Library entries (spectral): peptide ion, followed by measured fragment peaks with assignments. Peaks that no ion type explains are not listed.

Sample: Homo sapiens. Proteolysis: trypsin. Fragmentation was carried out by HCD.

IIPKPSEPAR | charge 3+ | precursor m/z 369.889
157.098 | 11 <internal PS-CO>
167.082 | 12 <internal PS-H2O>
169.098 | 15 <internal PA>
172.108 | 12 <y3^2+>
175.119 | 86 <y1>
185.093 | 16 <internal PS>
199.181 | 378 <a2>
226.155 | 180 <internal PK>
227.176 | 38 <b2>
229.130 | 13 <y2-NH3>
296.124 | 20 <internal PSE-H2O>
314.135 | 24 <internal PSE>
326.183 | 78 <y3-NH3>
328.672 | 91 <y6^2+>
343.209 | 180 <y3>
384.207 | 12 <y7-NH3^2+>
392.719 | 24 <y7^2+>
454.239 | 10 <y4-H2O>
472.252 | 27 <y4>
559.284 | 103 <y5>
638.326 | 36 <y6-H2O>
639.310 | 41 <y6-NH3>
656.337 | 999 <y6>
784.432 | 25 <y7>
Confidence in the match: 0.99

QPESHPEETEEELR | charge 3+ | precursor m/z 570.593
101.072 | 94 <a1>
102.056 | 841 <immonium E>
110.072 | 787 <immonium H>
158.093 | 183 <y1-NH3>
175.119 | 644 <y1>
197.104 | 81 <internal SH-CO>
199.108 | 423 <internal PE-CO>
203.103 | 112 <internal ET-CO>
208.109 | 441 <b2-H2O>
209.092 | 450 <b2-NH3>
213.087 | 119 <internal ET-H2O>
225.099 | 253 <internal SH>
226.119 | 66 <b2>
227.103 | 551 <internal PE>
231.098 | 165 <internal ET>
235.120 | 74 <internal HP>
241.083 | 117 <internal EE-H2O>
259.093 | 126 <internal EE>
271.177 | 134 <y2-NH3>
281.125 | 91 <b5-H2O^2+>
288.204 | 999 <y2>
336.131 | 274 <internal ESH-H2O>
337.152 | 138 <b3-H2O>
338.135 | 160 <b3-NH3>
354.141 | 133 <internal ESH>
356.146 | 305 <internal PEE>
394.173 | 261 <b7-H2O^2+>
399.238 | 95 <y3-H2O>
417.247 | 421 <y3>
424.184 | 281 <b4-H2O>
451.193 | 86 <internal PESH>
457.194 | 68 <internal PEET>
458.699 | 70 <b8-H2O^2+>
528.280 | 136 <y4-H2O>
546.289 | 926 <y4>
557.259 | 55 <y9-H2O^2+>
557.759 | 71 <y9-H2O^2+ isotope>
561.243 | 766 <b5-H2O>
562.225 | 499 <b5-NH3>
564.590 | 108 <precursor-H2O^3+>
566.263 | 368 <y9^2+>
657.322 | 190 <y5-H2O>
675.332 | 669 <y5>
758.370 | 70 <y6-H2O>
776.380 | 750 <y6>
788.322 | 265 <b7-NH3>
887.409 | 339 <y7-H2O>
905.424 | 717 <y7>
917.364 | 298 <b8-NH3>
1016.455 | 273 <y8-H2O>
1034.462 | 450 <y8>
1113.505 | 142 <y9-H2O>
1131.519 | 604 <y9>
Confidence in the match: 0.99

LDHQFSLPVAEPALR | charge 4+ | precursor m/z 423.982
101.072 | 14 <immonium Q>
102.056 | 352 <immonium E>
110.072 | 83 <immonium H>
112.087 | 23 <immonium R-NH3>
120.081 | 97 <immonium F>
141.103 | 63 <internal PA-CO>
157.134 | 33 <internal AL-CO>
158.093 | 51 <y1-NH3>
169.098 | 104 <internal PA>
169.134 | 231 <internal PV-CO>
171.114 | 13 <internal VA>
173.092 | 36 <internal AE-CO>
175.119 | 291 <y1>
185.128 | 24 <internal AL>
197.129 | 134 <internal PV>
201.087 | 64 <internal AE>
228.651 | 294 <y4^2+>
253.093 | 23 <internal DH>
266.125 | 39 <internal HQ>
268.167 | 55 <internal PVA>
271.177 | 57 <y2-NH3>
282.182 | 44 <internal PAL>
288.204 | 118 <y2>
342.214 | 20 <y3-NH3>
348.166 | 15 <b3-H2O>
359.241 | 262 <y3>
364.673 | 30 <b6^2+>
366.178 | 63 <b3>
381.153 | 32 <internal DHQ>
397.209 | 13 <internal PVAE>
412.209 | 28 <b7-H2O^2+>
421.217 | 19 <b7^2+>
438.284 | 17 <y4-H2O>
439.268 | 80 <y4-NH3>
456.294 | 999 <y4>
460.735 | 43 <b8-H2O^2+>
469.740 | 16 <b8^2+>
494.237 | 68 <b4>
500.224 | 16 <internal HQFS>
528.220 | 13 <internal DHQF>
567.326 | 86 <y5-H2O>
585.337 | 57 <y5>
613.310 | 33 <a5>
638.363 | 38 <y6-H2O>
641.306 | 53 <b5>
656.373 | 143 <y6>
710.326 | 144 <b6-H2O>
728.338 | 124 <b6>
755.442 | 36 <y7>
813.428 | 20 <a7>
823.412 | 172 <b7-H2O>
841.422 | 214 <b7>
Confidence in the match: 0.99

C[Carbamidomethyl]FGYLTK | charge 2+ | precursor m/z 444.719
101.108 | 25 <immonium K>
120.081 | 405 <immonium F>
129.103 | 372 <y1-H2O>
130.087 | 338 <y1-NH3>
133.043 | 676 <a1>
136.076 | 410 <immonium Y>
147.113 | 443 <y1>
187.145 | 49 <internal LT-CO>
193.097 | 157 <internal GY-CO>
197.129 | 30 <internal LT-H2O>
205.098 | 26 <internal FG>
215.140 | 127 <internal LT>
221.092 | 237 <internal GY>
230.151 | 192 <y2-H2O>
231.135 | 44 <y2-NH3>
248.161 | 785 <y2>
277.155 | 43 <internal YL>
280.112 | 999 <a2>
308.107 | 116 <b2>
334.177 | 123 <internal GYL>
343.235 | 58 <y3-H2O>
347.117 | 29 <b3-H2O>
361.245 | 309 <y3>
365.128 | 259 <b3>
368.161 | 179 <internal FGY>
435.224 | 107 <internal GYLT>
500.197 | 73 <a4>
510.181 | 87 <b4-H2O>
524.310 | 94 <y4>
528.192 | 40 <b4>
563.320 | 53 <y5-H2O>
581.330 | 596 <y5>
710.388 | 34 <y6-H2O>
728.398 | 197 <y6>
Confidence in the match: 0.99